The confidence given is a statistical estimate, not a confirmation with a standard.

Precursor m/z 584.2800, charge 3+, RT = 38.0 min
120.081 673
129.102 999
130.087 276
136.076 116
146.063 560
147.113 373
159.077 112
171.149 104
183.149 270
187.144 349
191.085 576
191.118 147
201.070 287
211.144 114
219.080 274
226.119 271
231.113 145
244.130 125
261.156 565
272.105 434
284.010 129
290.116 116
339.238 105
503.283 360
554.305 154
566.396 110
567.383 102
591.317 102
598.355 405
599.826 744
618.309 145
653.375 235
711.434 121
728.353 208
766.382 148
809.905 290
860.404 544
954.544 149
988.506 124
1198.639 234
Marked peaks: 147.113 [y1 +K] | 261.156 [y2 +N] | 503.283 [y4 +EI] | 618.309 [y5 +D] | 860.404 [y7 +NQ] | 988.506 [y8 +K] | 1198.639 [y10 +PL] | 599.826 [y10^2+] | 809.905 [y14^2+] | 219.080 [b2 +MS] | 290.116 [b3 +A] | 129.102 [y1-18] | 130.087 [y1-17] | 244.130 [y2-17] | 728.353 [y6-18] | 591.317 [y10-17^2+] | 201.070 [b2-18] | 272.105 [b3-18] | 191.085 [a2] | 159.077 [int(SA)] | 183.149 [int(PL-28)] | 211.144 [int(PL)] | 339.238 [int(PLK)] | 120.081 [immonium F]
Possible identities:
- MSAFDPLKNQDEINK picked at isotope +1 (90%)
Matched intensity: 71%; Backbone bonds with an ion: 10 of 14; Protein match: Protein TFG (TFG, Q92734); Residues: 165-179; Order not fixed by the main ion series: F4-D5, P6-L7, N9-Q10, E12-I13

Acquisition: The biological source of the sample is Homo sapiens. The fragments were produced by HCD.